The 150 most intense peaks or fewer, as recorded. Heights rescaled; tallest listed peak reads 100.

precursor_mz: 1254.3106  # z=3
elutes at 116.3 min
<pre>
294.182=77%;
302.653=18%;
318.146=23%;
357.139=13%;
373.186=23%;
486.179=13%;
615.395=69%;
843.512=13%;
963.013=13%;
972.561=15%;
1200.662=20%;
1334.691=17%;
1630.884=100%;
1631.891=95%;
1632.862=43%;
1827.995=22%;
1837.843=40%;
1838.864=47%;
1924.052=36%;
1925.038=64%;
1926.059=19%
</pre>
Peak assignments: y14 = 1630.884, y14 isotope = 1631.891, PPV internal = 294.182, y5 = 615.395, b19 = 1837.843, y17 = 1924.052, PGY internal = 318.146, PFQ internal = 373.186, y10 = 1200.662, y8 = 972.561, y7 = 843.512, b5-18 = 486.179, b4-18 = 357.139
Candidate peptides:
1. SEGTEPFQVAAAGGHADVLPPVPGYIEVELDKLQAR, 60%
2. another sequence or form, 40%
Observed mass: 3759.910 Da

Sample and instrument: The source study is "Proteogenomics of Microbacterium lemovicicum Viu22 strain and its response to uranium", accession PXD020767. Derived from Microbacterium sp. LEw-1055. Experimental condition: strain: Viu22. The digest was prepared with trypsin. Run on Q Exactive HF.